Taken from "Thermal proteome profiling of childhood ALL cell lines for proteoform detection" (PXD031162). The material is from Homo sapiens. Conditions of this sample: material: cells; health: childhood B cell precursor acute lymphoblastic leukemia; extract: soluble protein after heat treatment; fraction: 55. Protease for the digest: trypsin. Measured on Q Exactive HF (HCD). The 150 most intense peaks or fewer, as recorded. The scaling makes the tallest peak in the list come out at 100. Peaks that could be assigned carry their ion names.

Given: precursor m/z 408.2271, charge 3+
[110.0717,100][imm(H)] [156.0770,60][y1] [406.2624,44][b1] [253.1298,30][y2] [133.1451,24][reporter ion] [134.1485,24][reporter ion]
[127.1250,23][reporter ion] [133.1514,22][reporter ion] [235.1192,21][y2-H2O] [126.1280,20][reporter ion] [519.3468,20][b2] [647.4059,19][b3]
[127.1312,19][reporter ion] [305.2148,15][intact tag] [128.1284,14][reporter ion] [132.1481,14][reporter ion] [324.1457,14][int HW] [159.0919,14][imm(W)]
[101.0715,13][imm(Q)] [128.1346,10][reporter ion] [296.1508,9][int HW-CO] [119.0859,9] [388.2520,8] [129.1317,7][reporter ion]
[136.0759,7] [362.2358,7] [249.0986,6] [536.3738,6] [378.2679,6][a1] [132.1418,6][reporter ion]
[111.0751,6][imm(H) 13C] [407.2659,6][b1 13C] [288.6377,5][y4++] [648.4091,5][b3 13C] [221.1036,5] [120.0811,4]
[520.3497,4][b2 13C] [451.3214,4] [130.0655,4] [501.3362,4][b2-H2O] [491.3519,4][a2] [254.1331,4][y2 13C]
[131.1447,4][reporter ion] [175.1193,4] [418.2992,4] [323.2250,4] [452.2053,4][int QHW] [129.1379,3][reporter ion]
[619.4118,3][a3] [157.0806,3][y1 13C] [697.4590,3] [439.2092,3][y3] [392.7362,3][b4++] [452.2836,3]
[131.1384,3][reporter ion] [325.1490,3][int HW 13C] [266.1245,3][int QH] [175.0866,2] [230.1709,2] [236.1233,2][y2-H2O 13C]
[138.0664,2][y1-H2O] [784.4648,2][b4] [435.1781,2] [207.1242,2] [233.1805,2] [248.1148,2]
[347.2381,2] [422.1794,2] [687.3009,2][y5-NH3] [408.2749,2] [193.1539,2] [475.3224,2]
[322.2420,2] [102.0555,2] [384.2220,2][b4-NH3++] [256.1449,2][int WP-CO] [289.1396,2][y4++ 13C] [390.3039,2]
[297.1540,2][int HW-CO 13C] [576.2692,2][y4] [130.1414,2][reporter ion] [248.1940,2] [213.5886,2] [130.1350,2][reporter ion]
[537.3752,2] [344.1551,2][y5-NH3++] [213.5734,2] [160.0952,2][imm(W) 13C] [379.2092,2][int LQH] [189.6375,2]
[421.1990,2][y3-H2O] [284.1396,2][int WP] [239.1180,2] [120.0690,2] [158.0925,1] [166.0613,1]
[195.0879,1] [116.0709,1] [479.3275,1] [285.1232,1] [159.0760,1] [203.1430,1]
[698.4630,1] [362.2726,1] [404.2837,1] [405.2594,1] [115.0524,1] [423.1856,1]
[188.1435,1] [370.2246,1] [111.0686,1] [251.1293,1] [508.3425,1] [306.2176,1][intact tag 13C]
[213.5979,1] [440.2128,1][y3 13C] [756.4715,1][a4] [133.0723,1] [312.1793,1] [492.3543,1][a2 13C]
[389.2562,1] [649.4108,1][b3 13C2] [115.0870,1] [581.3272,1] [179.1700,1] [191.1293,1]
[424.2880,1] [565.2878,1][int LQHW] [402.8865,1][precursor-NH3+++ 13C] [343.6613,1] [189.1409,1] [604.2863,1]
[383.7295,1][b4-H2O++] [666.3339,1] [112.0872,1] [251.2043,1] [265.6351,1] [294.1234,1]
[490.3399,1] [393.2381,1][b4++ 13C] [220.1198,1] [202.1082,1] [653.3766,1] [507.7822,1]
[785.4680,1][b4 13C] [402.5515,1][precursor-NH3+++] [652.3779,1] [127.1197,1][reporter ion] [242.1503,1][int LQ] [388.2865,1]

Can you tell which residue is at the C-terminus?
The residue is histidine (H).

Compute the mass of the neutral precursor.
That works out to 1221.659 Da: (m/z − 1.00728) × 3.

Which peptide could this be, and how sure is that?
[+304.2071]-TLQHWPH
Reliability: 99%
Alternatives: none

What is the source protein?
Protein DENND6A (DENND6A, Q8IWF6), residues 361 to 367 (shared; other genes: 1).